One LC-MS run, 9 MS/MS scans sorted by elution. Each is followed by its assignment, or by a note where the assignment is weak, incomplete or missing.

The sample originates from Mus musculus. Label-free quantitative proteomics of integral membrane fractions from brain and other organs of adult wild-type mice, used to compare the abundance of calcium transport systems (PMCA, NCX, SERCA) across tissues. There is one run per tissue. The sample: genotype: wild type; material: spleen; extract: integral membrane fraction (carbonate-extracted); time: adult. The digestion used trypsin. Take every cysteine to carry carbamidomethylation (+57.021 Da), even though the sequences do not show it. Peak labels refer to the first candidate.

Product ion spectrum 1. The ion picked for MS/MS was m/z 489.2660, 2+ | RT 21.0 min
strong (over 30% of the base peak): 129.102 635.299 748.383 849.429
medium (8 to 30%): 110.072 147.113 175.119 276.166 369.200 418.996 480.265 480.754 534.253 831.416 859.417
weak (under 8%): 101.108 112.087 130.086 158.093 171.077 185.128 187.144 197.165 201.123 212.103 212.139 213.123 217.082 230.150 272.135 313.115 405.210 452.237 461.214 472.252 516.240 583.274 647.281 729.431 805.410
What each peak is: a(1) at 101.108; imm R-NH3 at 112.087; y(1)-NH3 at 158.093; y(1) at 175.119; b(2)-H2O at 212.139; b(2)-NH3 at 213.123; b(2) at 230.150; y(2) at 276.166; y(3) at 405.210; prec-H2O 2+ at 480.265; prec-NH3 2+ at 480.754; y(4)-H2O at 516.240; y(4) at 534.253; y(5) at 635.299; y(6) at 748.383; y(7)-H2O at 831.416; y(7) at 849.429
Sequence: KTLTEETR [99%]
Precursor mass error: -1.5 ppm; Bond coverage: 7 of 7; Protein's organism: Mus musculus

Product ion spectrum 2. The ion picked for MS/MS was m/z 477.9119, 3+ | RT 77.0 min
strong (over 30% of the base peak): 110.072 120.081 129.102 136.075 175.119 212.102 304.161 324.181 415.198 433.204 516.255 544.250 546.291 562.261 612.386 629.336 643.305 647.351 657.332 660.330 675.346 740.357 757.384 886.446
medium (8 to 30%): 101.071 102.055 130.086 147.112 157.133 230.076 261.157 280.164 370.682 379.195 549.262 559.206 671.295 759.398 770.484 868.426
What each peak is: a(1) at 102.055; imm F at 120.081; y(1) at 175.119; PN internal at 212.102; y(2) at 304.161; y(6)-NH3 2+ at 370.682; y(6) 2+ at 379.195; y(3) at 433.204; b(4)-H2O at 544.250; y(4) at 546.291; b(4) at 562.261; y(5)-NH3 at 643.305; a(5) at 647.351; b(5)-H2O at 657.332; y(5) at 660.330; b(5) at 675.346; y(6)-NH3 at 740.357; y(6) at 757.384; b(7)-H2O at 868.426; b(7) at 886.446
Sequence: EFRELPNIEER [99%]
Precursor mass error: -1.1 ppm; Bond coverage: 7 of 10; Protein's organism: Mus musculus

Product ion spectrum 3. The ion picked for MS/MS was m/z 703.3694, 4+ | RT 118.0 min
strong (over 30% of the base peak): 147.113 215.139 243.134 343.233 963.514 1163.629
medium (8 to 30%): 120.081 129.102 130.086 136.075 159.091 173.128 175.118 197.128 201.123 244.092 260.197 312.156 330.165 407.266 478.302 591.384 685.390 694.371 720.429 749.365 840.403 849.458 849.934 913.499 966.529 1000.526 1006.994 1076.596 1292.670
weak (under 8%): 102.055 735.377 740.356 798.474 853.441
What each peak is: imm E at 102.055; y(1)-H2O at 129.102; y(1)-NH3 at 130.086; y(1) at 147.113; y(3) at 343.233; y(6) at 685.390; b(14)-H2O 2+ at 740.356; b(14) 2+ at 749.365; y(7) at 798.474; y(8) at 913.499; y(9) at 1000.526; b(19) 2+ at 1006.994
Sequence: GGNLRDKLDGNELDLSLSDLNEVPVK [90%]
Precursor mass error: +1.0 ppm; Bond coverage: 7 of 25; Protein's organism: Mus musculus
Probable co-eluting peptide: IESLNEEIAFLK/2 at m/z 703.38, with b(2) at 243.134; y(2) at 260.197; b(3) at 330.165; y(3) at 407.266; y(4) at 478.302; y(5) at 591.384; y(6) at 720.429; y(8) at 963.514; y(9) at 1076.596; y(10) at 1163.629; y(11) at 1292.670

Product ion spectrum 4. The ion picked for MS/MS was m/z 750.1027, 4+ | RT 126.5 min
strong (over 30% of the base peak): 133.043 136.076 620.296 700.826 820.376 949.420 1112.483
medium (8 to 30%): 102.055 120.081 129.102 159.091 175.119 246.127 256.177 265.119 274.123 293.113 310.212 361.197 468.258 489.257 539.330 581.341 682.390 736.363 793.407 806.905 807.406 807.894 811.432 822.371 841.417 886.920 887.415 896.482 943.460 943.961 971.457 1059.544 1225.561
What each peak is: imm E at 102.055; b(2)-NH3 2+ at 120.081; imm C(cam) at 133.043; imm Y at 136.076; imm W at 159.091; y(1) at 175.119; LC-CO internal at 246.127; b(2) at 256.177; YE-CO internal at 265.119; LC internal at 274.123; YE internal at 293.113; y(2) at 361.197; b(4) at 468.258; y(3) at 489.257; b(5) at 581.341; y(4) at 620.296; b(6) at 682.390; b(12) 2+ at 700.826; b(14) 2+ at 806.905; b(14) 2+ iso1 at 807.406; b(7) at 811.432; y(6) at 820.376; b(15) 2+ at 886.920; b(15) 2+ iso1 at 887.415; b(16) 2+ at 943.460; b(16) 2+ iso1 at 943.961; y(7) at 949.420; b(8) at 971.457; y(8) at 1112.483; y(9) at 1225.561
Sequence: RVPDITECKEGDVLCIYEAEMQWR [99%]
Precursor mass error: -0.5 ppm; Bond coverage: 16 of 23; Protein's organism: Mus musculus

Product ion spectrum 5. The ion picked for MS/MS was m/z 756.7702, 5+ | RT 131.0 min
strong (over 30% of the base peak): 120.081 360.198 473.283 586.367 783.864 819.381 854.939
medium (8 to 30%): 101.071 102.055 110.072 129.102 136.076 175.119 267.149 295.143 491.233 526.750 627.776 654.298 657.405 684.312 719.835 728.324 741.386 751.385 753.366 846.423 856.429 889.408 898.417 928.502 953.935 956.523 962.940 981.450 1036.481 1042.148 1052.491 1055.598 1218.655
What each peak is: imm Q at 101.071; imm E at 102.055; imm H at 110.072; imm F at 120.081; imm Y at 136.076; y(1) at 175.119; a(2) at 267.149; b(2) at 295.143; y(3) at 360.198; y(4) at 473.283; PGAQH internal at 491.233; y(5) at 586.367; b(10) 2+ at 627.776; PGAQHY internal at 654.298; y(6) at 657.405; b(11) 2+ at 684.312; b(12) 2+ at 719.835; prec-NH3 5+ at 753.366; b(13) 2+ at 783.864; b(14) 2+ at 819.381; y(17)-NH3 2+ at 846.423; y(17) 2+ at 854.939; b(16)-H2O 2+ at 889.408; b(16) 2+ at 898.417; b(17)-H2O 2+ at 953.935; y(10) at 956.523; b(17) 2+ at 962.940; b(18) 2+ at 1036.481; y(11) at 1055.598; y(12) at 1218.655
Sequence: FFSDKETFHDIAQAASEFPGAQHYVGGNAALIGQR [99%]
Precursor mass error: +0.5 ppm; Bond coverage: 17 of 34; Protein's organism: Mus musculus

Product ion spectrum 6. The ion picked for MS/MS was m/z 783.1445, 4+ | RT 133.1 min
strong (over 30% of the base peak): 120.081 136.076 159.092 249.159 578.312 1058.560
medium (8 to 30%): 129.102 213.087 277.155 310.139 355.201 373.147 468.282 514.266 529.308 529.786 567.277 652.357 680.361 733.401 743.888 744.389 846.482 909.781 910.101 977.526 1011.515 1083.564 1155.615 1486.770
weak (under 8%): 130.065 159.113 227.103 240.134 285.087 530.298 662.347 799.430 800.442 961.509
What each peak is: imm F at 120.081; y(1)-H2O at 129.102; imm Y at 136.076; imm W at 159.092; PD internal at 213.087; EP internal at 227.103; a(2) at 249.159; b(2) at 277.155; PDP internal at 310.139; WDA internal at 373.147; PEKI internal at 468.282; y(4) at 529.308; y(9) 2+ at 529.786; PDPEK internal at 567.277; y(10) 2+ at 578.312; PDPEKI internal at 680.361; y(6) at 733.401; y(13) 2+ at 743.888; y(13) 2+ iso1 at 744.389; y(7) at 846.482; y(8) at 961.509; y(17) 2+ at 977.526; y(9) at 1058.560; y(19) 2+ at 1083.564; y(10) at 1155.615; y(13) at 1486.770
Sequence: YLWDASVEPDPEKIPSFPPDLGFPERK [90%]
Precursor mass error: -0.2 ppm; Bond coverage: 10 of 26; Protein's organism: Mus musculus

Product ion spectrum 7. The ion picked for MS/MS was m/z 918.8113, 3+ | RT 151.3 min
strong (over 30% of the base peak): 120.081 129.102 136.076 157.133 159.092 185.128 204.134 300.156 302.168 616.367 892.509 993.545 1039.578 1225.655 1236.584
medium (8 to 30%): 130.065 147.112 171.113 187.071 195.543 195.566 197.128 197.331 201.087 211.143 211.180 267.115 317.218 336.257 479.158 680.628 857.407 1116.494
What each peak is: imm F at 120.081; y(1)-H2O at 129.102; imm Y at 136.076; y(1) at 147.112; imm W at 159.092; AV internal at 171.113; GE internal at 187.071; b(2) at 201.087; y(2) at 204.134; b(3) at 300.156; y(3) at 317.218; y(6) at 616.367; y(8) at 892.509; y(9) at 1039.578; y(10) at 1225.655
Sequence: EAVLNGLVATEVWM[Oxidation]WFYIGEIIGK [90%]
Precursor mass error: -0.6 ppm; Bond coverage: 9 of 23; Protein's organism: Mus musculus

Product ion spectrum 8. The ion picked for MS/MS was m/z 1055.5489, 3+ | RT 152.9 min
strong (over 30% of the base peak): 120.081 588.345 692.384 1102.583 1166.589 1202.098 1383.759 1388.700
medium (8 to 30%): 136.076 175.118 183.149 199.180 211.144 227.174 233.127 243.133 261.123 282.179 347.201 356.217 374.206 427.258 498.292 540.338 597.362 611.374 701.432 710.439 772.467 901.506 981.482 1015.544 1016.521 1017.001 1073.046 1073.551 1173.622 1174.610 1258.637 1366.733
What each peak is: imm F at 120.081; imm Y at 136.076; y(1) at 175.118; a(2) at 199.180; b(2) at 227.174; y(17) 2+ at 1016.521; y(18) 2+ at 1073.046; y(18) 2+ iso1 at 1073.551; b(22) 2+ at 1366.733
Sequence: LLYPYLAWLAFATVLNYYVWRDNSGR [60%]

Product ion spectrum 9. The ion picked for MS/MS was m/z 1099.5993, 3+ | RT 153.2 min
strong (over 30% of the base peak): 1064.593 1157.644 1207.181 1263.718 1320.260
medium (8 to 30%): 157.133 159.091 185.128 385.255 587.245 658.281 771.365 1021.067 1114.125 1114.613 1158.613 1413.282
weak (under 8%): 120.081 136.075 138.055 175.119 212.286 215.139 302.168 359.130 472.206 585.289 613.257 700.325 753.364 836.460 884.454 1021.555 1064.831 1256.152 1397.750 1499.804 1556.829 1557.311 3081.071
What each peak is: imm F at 120.081; a(2) at 157.133; imm W at 159.091; y(1) at 175.119; b(2) at 185.128; TL internal at 215.139; STL internal at 302.168; y(3) at 385.255; b(5) at 472.206; b(6) at 658.281; b(7)-H2O at 753.364; b(7) at 771.365; y(7) at 836.460; b(8) at 884.454; y(18) 2+ at 1021.067; y(19) 2+ at 1064.593; y(20) 2+ at 1114.125; y(21) 2+ at 1157.644; y(22) 2+ at 1207.181; y(23) 2+ at 1263.718; y(24) 2+ at 1320.260; y(25) 2+ at 1413.282; y(28) 2+ at 1556.829
Sequence: ALDGDWLLVSVSSTLFSLSSLLRPQPEPLR [90%]
Precursor mass error: -1.7 ppm; Bond coverage: 12 of 29; Protein's organism: Mus musculus